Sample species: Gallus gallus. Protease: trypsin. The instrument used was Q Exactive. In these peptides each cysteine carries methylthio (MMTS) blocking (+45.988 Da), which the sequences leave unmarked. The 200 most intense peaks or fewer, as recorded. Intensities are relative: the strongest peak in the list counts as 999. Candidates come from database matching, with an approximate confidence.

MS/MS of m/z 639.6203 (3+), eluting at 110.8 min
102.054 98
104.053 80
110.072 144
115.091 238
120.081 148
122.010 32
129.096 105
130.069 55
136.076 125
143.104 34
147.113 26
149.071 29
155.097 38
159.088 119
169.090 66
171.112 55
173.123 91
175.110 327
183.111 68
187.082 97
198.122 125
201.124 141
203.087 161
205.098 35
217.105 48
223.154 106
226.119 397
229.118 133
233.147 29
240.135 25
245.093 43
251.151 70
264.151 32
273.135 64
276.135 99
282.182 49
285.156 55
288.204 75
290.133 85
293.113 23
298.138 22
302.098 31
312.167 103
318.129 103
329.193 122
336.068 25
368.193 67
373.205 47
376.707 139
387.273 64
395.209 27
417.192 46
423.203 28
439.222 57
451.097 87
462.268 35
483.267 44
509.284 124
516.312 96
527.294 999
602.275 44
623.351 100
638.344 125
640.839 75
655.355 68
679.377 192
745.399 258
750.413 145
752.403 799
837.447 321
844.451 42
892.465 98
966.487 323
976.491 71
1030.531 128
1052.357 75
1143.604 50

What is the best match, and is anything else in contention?
WMVGQCGEDIPQPTPGR [almost certain]

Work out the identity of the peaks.
Imm-E 102.05; Imm-M 104.05; y5^2+ 264.15; internal VGQ 285.16; a2 290.13; internal GED 302.10; y3-17 312.17; b2 318.13; y3 329.19; internal CGE 336.07; y7-17^2+ 368.19; y7^2+ 376.71; b3 417.19; internal CGED 451.10; y5-18 509.28; y5 527.29; b5 602.28; y6 655.36; y7 752.40; b9 1052.36

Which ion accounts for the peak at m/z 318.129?
The ion at m/z 318.129 is b2, corresponding to the first 2 residues (WM), charge 1+.